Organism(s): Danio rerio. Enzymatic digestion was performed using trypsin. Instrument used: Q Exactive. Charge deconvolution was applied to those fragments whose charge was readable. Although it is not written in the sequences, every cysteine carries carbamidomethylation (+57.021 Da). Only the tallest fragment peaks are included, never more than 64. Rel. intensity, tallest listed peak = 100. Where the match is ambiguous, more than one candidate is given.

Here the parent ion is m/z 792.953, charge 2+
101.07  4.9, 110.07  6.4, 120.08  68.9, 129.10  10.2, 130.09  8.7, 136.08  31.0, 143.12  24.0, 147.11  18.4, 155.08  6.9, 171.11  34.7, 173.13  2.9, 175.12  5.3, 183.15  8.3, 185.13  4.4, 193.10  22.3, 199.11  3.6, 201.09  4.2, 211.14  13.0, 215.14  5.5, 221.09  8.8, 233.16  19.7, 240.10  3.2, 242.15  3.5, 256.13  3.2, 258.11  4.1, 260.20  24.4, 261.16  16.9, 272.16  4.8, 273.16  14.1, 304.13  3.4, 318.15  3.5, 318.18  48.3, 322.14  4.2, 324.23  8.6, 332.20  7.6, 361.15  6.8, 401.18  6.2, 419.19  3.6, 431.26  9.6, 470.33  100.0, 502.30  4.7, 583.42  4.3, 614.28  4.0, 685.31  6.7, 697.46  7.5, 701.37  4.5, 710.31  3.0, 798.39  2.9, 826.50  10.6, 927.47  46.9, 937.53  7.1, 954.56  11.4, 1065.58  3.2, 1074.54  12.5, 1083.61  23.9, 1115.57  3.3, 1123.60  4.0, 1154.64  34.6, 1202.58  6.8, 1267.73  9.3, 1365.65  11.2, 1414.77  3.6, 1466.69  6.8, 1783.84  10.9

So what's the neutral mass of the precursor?
With 1.00728 as the proton mass, (m/z − 1.00728) × 2 = 1583.891 Da.

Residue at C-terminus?
K, that is, lysine.

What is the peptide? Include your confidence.
AVFLAEQENIPILK [confident, 99%]

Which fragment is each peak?
imm. Q (101.07) | imm. F (120.08) | y1-H2O+ (129.10) | y1-NH3+ (130.09) | a2+ (143.12) | y1+ (147.11) | b2+ (171.11) | int. IP-CO (183.15) | int. LA (185.13) | int. AE (201.09) | int. IP (211.14) | int. FL-CO (233.16) | int. EQ-H2O (240.10) | int. EQ (258.11) | y2+ (260.20) | int. FL (261.16) | b3+ (318.18) | int. IPI (324.23) | int. FLA (332.20) | b4+ (431.26) | y4+ (470.33) | b5+ (502.30) | y5+ (583.42) | y6+ (697.46) | y7+ (826.50) | y8-NH3+ (937.53) | y8+ (954.56) | y9+ (1083.61) | b10+ (1115.57) | y10+ (1154.64) | y11+ (1267.73)

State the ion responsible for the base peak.
m/z 470.33 is labelled y4+, which refers to the last 4 residues (PILK), charge 1+.

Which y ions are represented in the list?
y1, y2, y4, y5, y6, y7, y8, y9, y10 and y11.